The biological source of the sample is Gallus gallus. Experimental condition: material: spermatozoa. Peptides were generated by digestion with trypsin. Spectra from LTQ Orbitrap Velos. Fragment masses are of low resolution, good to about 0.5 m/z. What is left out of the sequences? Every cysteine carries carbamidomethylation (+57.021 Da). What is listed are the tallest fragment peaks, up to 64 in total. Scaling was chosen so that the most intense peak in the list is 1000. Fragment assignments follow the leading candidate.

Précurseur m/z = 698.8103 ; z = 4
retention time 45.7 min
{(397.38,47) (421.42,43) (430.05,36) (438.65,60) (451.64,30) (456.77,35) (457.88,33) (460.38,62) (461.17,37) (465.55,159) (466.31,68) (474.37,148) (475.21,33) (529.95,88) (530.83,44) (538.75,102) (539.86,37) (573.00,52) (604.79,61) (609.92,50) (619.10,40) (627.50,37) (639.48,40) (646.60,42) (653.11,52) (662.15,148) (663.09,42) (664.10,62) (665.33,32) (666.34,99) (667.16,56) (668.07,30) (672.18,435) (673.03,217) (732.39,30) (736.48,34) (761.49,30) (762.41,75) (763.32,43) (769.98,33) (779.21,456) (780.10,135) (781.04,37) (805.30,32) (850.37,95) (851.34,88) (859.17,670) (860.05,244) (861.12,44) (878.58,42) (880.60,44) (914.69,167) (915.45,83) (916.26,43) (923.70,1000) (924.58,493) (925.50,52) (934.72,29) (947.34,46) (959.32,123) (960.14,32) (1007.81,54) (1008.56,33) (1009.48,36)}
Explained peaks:
923.70: y15(2+)
859.17: y14(2+)
779.21: b6 or y13(2+)
672.18: y17(3+)
914.69: y15-H2O(2+)
465.55: y12(3+)
662.15: y11(2+)
474.37: b8(2+)
959.32: y16(2+)
538.75: b9(2+)
850.37: y14-NH3(2+) or y14-H2O(2+)
397.38: y3
947.34: b8
880.60: y7
639.48: y5
1009.48: y8
Leading candidate: CCKTDNPAECYANAQEQLNQHIK (confidence 0.99)
Formula: C113H178N36O41S3
Intensity explained: 54%
Cleavages seen: 10 of 22
From protein: Albumin (ALB, P19121)
Taxon: Gallus gallus
Observed mass: 2791.212 Da
Residues the ladder does not order: C1-N6, C10-Y11, N13-Q15, Q17-L18, N19-Q20, H21-K23